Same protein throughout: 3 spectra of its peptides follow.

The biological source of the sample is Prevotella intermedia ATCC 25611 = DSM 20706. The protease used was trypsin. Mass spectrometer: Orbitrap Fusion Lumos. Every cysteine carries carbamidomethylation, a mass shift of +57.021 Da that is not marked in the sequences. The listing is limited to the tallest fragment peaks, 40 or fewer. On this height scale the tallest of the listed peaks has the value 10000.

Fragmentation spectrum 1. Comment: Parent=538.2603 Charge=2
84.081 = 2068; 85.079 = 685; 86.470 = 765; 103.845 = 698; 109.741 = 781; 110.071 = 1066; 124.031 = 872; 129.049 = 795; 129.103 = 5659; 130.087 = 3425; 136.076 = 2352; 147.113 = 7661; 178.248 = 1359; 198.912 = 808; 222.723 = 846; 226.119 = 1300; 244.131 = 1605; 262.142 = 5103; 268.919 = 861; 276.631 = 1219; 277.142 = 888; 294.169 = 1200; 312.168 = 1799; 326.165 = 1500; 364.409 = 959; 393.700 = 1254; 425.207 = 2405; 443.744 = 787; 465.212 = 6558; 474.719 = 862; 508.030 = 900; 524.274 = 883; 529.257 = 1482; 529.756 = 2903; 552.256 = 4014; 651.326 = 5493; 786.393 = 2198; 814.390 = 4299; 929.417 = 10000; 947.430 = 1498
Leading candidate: HREEVYDK
Probability correct: 99%
What each peak is: immonium K-NH3 84.081, immonium H 110.071, y1-H2O 129.103, y1-NH3 130.087, immonium Y 136.076, y1 147.113, y2-H2O 244.131, y2 262.142, b4²⁺ 276.631, b2-NH3 277.142, b2 294.169, b5²⁺ 326.165, y3 425.207, b7²⁺ 465.212, y4 524.274, prec-H2O²⁺ 529.257, prec-NH3²⁺ 529.756, b4 552.256, b5 651.326, a6 786.393, b6 814.390, b7 929.417

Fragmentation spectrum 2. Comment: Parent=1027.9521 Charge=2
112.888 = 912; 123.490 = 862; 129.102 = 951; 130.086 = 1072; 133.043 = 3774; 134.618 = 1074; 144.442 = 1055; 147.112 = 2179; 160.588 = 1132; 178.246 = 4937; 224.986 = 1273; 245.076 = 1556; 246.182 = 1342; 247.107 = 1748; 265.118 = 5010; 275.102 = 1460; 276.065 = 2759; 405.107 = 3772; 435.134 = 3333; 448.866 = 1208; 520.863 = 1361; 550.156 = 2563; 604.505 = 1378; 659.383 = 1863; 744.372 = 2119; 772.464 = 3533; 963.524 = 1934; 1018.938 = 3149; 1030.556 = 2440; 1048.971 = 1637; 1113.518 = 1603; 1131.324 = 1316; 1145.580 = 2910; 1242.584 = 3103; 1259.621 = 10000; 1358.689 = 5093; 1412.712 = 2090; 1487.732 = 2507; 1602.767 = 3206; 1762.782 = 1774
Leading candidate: EYCDEVNDEELREQVK
Probability correct: 99%
What each peak is: y1-H2O 129.102, y1-NH3 130.086, immonium C(cam) 133.043, y1 147.112, internal DE 245.076, y2 246.182, a2 265.118, b2-H2O 275.102, internal CD 276.065, internal CDE 405.107, b3-H2O 435.134, b4-H2O 550.156, y5 659.383, y12²⁺ 744.372, y6 772.464, prec-H2O²⁺ 1018.938, y8 1030.556, y9 1145.580, y10-NH3 1242.584, y10 1259.621, y11 1358.689, y12 1487.732, y13 1602.767, y14 1762.782

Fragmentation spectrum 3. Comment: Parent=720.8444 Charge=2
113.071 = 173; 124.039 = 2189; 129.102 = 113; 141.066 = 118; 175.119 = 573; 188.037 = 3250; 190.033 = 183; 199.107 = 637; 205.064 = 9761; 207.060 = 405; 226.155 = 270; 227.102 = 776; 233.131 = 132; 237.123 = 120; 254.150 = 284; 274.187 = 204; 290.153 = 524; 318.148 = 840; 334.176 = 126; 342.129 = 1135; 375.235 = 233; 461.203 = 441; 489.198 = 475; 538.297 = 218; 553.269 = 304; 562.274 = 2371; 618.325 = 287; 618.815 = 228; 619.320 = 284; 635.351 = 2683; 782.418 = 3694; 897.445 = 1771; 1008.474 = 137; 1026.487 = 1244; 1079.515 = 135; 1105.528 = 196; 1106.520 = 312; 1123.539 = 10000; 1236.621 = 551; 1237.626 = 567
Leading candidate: GM[Oxidation]IPEDFPYTVR
Probability correct: 99%
What each peak is: b2-CH4SO 141.066, y1 175.119, internal PE-CO 199.107, b2 205.064, internal PE 227.102, b3-CH4SO 254.150, y2 274.187, a3 290.153, b3 318.148, internal PED 342.129, y3 375.235, internal PEDF 489.198, y4 538.297, y9-H2O²⁺ 553.269, y9²⁺ 562.274, y5-NH3 618.325, y10²⁺ 618.815, y10²⁺ 13C 619.320, y5 635.351, y6 782.418, y7 897.445, y8-H2O 1008.474, y8 1026.487, y9-H2O 1105.528, y9-NH3 1106.520, y9 1123.539, y10 1236.621, y10 13C 1237.626

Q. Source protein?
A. Polyribonucleotide nucleotidyltransferase (pnp, A0A2G9IGZ6).

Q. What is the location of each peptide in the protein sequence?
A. EYCDEVNDEELREQVK (233-248), HREEVYDK (268-275), GMIPEDFPYTVR (423-434).

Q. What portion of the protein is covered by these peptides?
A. Coverage: 36 of 738 residues, 5%.